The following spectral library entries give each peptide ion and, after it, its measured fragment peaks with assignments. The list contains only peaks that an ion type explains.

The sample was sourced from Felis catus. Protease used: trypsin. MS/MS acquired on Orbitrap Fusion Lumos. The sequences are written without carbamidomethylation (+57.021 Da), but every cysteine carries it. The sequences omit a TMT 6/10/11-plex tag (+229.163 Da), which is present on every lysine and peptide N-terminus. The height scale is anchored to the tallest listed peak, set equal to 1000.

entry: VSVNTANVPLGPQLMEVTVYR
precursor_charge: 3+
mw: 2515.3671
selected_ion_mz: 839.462
x: [101.071, 136.075, 175.119, 183.149, 211.144, 226.118, 230.170, 268.165, 416.270, 515.338, 629.382, 637.367, 712.418, 730.428, 751.903, 766.412, 801.466, 897.451, 915.509, 986.587, 1010.535, 1014.580, 1121.566, 1138.592, 1235.645, 1292.668, 1405.740, 1502.800]
abundance: [52, 153, 242, 198, 142, 112, 339, 166, 87, 177, 229, 169, 146, 281, 123, 143, 340, 440, 884, 115, 293, 430, 112, 98, 311, 435, 185, 1000]
ann: ["Imm-Q", "Imm-Y", "y1", "int(PL-CO)", "int(PL)", "int(PQ)", "tag ion", "int(PLG)", "b2", "b3", "b4", "y5", "b5-H2O", "b5", "y13²⁺", "y6", "b6", "y7", "b7", "a8", "y8", "b8", "y9-NH3", "y9", "y10", "y11", "y12", "y13"]
Match confidence: 99%

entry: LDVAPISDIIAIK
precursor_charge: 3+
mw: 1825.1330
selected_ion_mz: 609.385
x: [157.133, 183.149, 185.128, 201.123, 203.065, 211.143, 230.170, 280.165, 298.175, 316.150, 343.254, 376.275, 413.203, 458.281, 489.359, 529.354, 557.349, 560.396, 600.390, 628.386, 673.480, 725.437, 786.564, 810.528, 838.522, 901.590, 907.542, 925.552, 988.620, 1022.569, 1040.580, 1125.666, 1153.664]
abundance: [25, 53, 16, 21, 13, 34, 68, 41, 31, 18, 18, 418, 156, 102, 454, 19, 204, 609, 34, 1000, 352, 28, 19, 22, 114, 16, 12, 38, 20, 34, 930, 14, 137]
ann: ["int(IA-CO)", "int(PI-CO)", "int(IA)", "int(IS)", "int(SD)", "int(PI)", "tag ion", "int(PIS-H2O)", "int(PIS)", "int(ISD)", "b1", "y1", "int(PISD)", "b2", "y2", "a3", "b3", "y3", "a4", "b4", "y4", "b5", "y5", "a6", "b6", "y6", "b7-H2O", "b7", "y7", "b8-H2O", "b8", "a9", "b9"]
Match confidence: 99%

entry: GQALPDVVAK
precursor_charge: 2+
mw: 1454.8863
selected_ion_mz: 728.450
x: [230.170, 287.190, 376.276, 415.248, 447.312, 458.291, 486.287, 546.383, 571.376, 599.371, 645.449, 811.453, 857.528, 1009.587, 1080.630]
abundance: [739, 150, 547, 167, 339, 121, 569, 130, 221, 707, 353, 265, 1000, 147, 138]
ann: ["tag ion", "b1", "y1", "b2", "y2", "a3", "b3", "y3", "a4", "b4", "y4", "b6", "y6", "b8", "b9"]
Match confidence: 99%